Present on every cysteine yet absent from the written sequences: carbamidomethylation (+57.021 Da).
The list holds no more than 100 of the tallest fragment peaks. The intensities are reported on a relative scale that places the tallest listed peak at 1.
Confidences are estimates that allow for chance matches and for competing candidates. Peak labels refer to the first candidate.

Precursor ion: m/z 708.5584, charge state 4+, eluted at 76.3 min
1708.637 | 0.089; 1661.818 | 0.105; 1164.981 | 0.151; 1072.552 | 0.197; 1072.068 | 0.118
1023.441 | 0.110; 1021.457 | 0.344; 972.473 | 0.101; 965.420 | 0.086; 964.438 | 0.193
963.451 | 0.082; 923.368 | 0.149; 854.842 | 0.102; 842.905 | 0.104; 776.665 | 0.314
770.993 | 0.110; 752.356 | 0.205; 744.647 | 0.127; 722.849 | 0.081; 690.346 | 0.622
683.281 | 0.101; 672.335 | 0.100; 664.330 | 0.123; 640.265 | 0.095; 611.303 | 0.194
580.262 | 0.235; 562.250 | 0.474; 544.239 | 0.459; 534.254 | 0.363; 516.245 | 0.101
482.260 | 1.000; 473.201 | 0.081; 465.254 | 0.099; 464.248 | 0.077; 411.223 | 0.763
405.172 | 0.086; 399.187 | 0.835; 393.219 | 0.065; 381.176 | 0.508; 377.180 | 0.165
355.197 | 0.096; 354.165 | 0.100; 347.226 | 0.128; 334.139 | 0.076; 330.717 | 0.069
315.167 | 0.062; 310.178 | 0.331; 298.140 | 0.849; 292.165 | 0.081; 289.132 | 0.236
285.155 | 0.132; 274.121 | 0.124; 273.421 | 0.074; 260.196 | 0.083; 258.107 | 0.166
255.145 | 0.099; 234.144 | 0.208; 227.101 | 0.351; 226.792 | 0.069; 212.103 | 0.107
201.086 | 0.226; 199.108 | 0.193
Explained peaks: 1021.457 [y9], 776.665 [y22^3], 201.086 [b2], 752.356 [y6], 964.438 [y8], 258.107 [b3], 377.180 [a4], 923.368 [y16^2], 1023.441 [y18^2], 854.842 [y15^2], 1708.637 [y15], 405.172 [b4]
Matches:
1. AEGFVPGGASLHN[+0.9840]CMSGHGPDAETFER (80%)
2. other (20%)

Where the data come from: Taxon: Cupriavidus metallidurans CH34. Sample conditions: medium: Tris-buffered mineral salt medium with sodium gluconate. Enzyme used for proteolysis: trypsin. Tandem mass spectra were obtained on Orbitrap Exploris 480 by means of HCD fragmentation.